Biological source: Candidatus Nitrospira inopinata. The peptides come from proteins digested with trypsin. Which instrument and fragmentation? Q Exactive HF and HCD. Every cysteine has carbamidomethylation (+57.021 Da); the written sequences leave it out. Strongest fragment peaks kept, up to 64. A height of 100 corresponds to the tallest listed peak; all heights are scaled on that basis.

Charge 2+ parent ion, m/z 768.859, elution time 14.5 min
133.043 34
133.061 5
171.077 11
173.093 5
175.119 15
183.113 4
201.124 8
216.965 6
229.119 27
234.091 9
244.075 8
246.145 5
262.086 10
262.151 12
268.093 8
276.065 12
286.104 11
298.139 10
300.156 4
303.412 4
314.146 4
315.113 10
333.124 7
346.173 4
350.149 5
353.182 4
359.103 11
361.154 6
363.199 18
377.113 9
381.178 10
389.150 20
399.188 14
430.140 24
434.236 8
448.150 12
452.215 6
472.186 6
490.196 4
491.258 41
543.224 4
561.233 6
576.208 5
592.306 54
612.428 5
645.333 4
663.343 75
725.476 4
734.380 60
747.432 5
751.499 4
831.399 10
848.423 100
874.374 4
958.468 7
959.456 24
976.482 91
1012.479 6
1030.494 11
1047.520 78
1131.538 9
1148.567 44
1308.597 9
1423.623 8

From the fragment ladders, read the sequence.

The precursor at m/z 768.859 with charge 2+ has a neutral mass of 1535.703 Da.

The y ladder begins at 19.018 (water plus a proton) and is read from the C-terminus:
y1 175.119: +156.101 = R
y2 262.151: +87.032 = S
y3 363.199: +101.048 = T
y4 434.236: +71.037 = A
y5 491.258: +57.022 = G
y6 592.306: +101.048 = T
y7 663.343: +71.037 = A
y8 734.380: +71.037 = A
y9 848.423: +114.043 = N
y10 976.482: +128.059 = Q
y11 1047.520: +71.038 = A
y12 1148.567: +101.047 = T
y13 1308.597: +160.030 = C(+57.02)
y14 1423.623: +115.026 = D
Interval from the last y ion to the full peptide (MH+): 113.09 = L/I

Beginning at a proton (1.007), read the b ions from the N-terminus:
b2 229.119: +228.112 = a gap that fits D + L/I, or E + V, or M + P (order open)
b3 389.150: +160.031 = C(+57.02)
b4 490.196: +101.046 = T
b5 561.233: +71.037 = A
b(n) 874.374: +313.141 = an unread stretch

The sequence assigned to this spectrum is IDCTAQNAATGATSR, and its computed mass is 1535.700 Da. These steps cannot tell L from I.

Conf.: 99%
Assignments:
| m/z | ion |
|---|---|
| 133.043 | imm. C(cam) |
| 173.093 | int TA |
| 175.119 | y1 |
| 201.124 | a2 |
| 229.119 | b2 |
| 234.091 | int CT-CO |
| 244.075 | int CT-H2O |
| 262.086 | int CT |
| 262.151 | y2 |
| 276.065 | int DC |
| 314.146 | int AQN |
| 315.113 | int CTA-H2O |
| 333.124 | int CTA |
| 346.173 | y3-NH3 |
| 359.103 | int DCT-H2O |
| 361.154 | a3 |
| 363.199 | y3 |
| 377.113 | int DCT |
| 389.150 | b3 |
| 434.236 | y4 |
| 448.150 | int DCTA |
| 472.186 | b4-H2O |
| 490.196 | b4 |
| 491.258 | y5 |
| 543.224 | b5-H2O |
| 561.233 | b5 |
| 592.306 | y6 |
| 645.333 | y7-H2O |
| 663.343 | y7 |
| 734.380 | y8 |
| 831.399 | y9-NH3 |
| 848.423 | y9 |
| 874.374 | b8 |
| 958.468 | y10-H2O |
| 959.456 | y10-NH3 |
| 976.482 | y10 |
| 1030.494 | y11-NH3 |
| 1047.520 | y11 |
| 1131.538 | y12-NH3 |
| 1148.567 | y12 |
| 1308.597 | y13 |
| 1423.623 | y14 |